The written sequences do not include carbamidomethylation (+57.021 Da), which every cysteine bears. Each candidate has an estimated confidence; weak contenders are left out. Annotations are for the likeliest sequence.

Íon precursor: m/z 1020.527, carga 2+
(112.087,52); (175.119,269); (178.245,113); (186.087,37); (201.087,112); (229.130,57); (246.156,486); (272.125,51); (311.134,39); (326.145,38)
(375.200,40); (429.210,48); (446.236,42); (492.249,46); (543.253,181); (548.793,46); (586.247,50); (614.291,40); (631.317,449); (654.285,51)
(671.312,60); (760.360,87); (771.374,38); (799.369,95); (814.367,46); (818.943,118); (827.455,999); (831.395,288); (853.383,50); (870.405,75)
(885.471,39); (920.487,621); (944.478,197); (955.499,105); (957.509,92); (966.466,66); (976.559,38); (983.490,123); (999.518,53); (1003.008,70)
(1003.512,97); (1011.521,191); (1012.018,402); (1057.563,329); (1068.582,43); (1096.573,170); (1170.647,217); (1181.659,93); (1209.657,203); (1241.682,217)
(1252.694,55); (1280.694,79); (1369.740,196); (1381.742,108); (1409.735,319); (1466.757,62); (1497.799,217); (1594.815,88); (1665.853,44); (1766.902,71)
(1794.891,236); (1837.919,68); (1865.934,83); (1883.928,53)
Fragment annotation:
175.119: y1
246.156: y2
375.200: y3
446.236: y4
631.317: y6
760.360: y7
831.395: y8
944.478: y9
1057.563: y10
1170.647: y11
1241.682: y12
1369.740: y13
1497.799: y14
827.455: y15^2+
920.487: y17^2+
201.087: b2
272.125: b3
543.253: b5
671.312: b6
799.369: b7
870.405: b8
983.490: b9
492.249: b9^2+
1096.573: b10
548.793: b10^2+
1209.657: b11
1280.694: b12
1409.735: b13
1466.757: b14
1594.815: b15
1665.853: b16
1794.891: b17
1865.934: b18
229.130: y2-17
429.210: y4-17
614.291: y6-17
814.367: y8-17
818.943: y15-17^2+
654.285: b6-17
853.383: b8-17
966.466: b9-17
771.374: a7
955.499: a9
1068.582: a10
1181.659: a11
1252.694: a12
1381.742: a13
1766.902: a17
1011.521: precursor-18^2+
1012.018: precursor-17^2+
186.087: internal GQ
112.087: immonium R-17
Top hit: AEADRQQAILIAEGQAEAR (99%)
Elemental formula: C84H142N28O31
Monoisotopic mass: 2039.0396 Da
Backbone bonds with an ion: 17 of 18
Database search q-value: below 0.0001
Neutral mass: 2039.039 Da
Order not shown by the fragments: A1-E2

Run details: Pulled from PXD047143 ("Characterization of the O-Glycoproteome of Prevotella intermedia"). Taxonomy: Prevotella intermedia ATCC 25611 = DSM 20706. Sample details: strain: ATCC 25611. Digest: trypsin. Instrument = Orbitrap Fusion Lumos.